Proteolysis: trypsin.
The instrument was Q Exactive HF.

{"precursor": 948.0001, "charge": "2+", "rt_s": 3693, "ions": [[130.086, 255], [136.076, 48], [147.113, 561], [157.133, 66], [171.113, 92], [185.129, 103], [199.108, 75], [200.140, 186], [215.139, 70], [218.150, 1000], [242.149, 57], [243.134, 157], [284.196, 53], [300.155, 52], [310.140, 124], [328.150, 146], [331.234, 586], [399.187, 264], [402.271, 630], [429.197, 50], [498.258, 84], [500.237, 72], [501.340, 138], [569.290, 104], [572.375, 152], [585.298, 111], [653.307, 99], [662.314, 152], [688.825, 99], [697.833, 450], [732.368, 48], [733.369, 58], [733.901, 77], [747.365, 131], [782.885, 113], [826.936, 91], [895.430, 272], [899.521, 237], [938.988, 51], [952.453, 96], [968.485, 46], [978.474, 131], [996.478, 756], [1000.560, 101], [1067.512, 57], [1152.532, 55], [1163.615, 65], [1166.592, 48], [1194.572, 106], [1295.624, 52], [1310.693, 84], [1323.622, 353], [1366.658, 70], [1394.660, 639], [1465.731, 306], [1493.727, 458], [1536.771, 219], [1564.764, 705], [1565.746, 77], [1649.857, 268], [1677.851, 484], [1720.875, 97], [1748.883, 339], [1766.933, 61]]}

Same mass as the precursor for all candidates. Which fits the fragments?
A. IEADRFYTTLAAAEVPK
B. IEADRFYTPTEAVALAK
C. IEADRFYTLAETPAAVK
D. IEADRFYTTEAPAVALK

IEADRFYTPTEAVALAK (B).

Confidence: 99%
Ion assignments:
130.086	y1-NH3+
136.076	immonium Y
147.113	y1+
157.133	int(AL-CO)
171.113	int(AV)
185.129	int(AL)
199.108	int(TP)
200.140	y2-H2O+
215.139	a2+
218.150	y2+
242.149	int(AVA)
243.134	b2+
284.196	int(VAL)
300.155	int(TPT)
310.140	int(PTE-H2O)
328.150	int(PTE)
331.234	y3+
399.187	int(PTEA)
402.271	y4+
429.197	b4+
498.258	int(PTEAV)
501.340	y5+
569.290	int(PTEAVA)
572.375	y6+
585.298	b5+
653.307	b11-H2O++
662.314	b11++
688.825	b12-H2O++
697.833	b12++
732.368	b6+
733.901	y13++
747.365	b13++
782.885	b14++
826.936	y15++
895.430	b7+
899.521	y9+
938.988	precursor-H2O++
968.485	a8+
978.474	b8-H2O+
996.478	b8+
1000.560	y10+
1194.572	b10+
1295.624	a11+
1310.693	y12+
1323.622	b11+
1366.658	a12+
1394.660	b12+
1465.731	a13+
1493.727	b13+
1536.771	a14+
1564.764	b14+
1649.857	a15+
1677.851	b15+
1748.883	b16+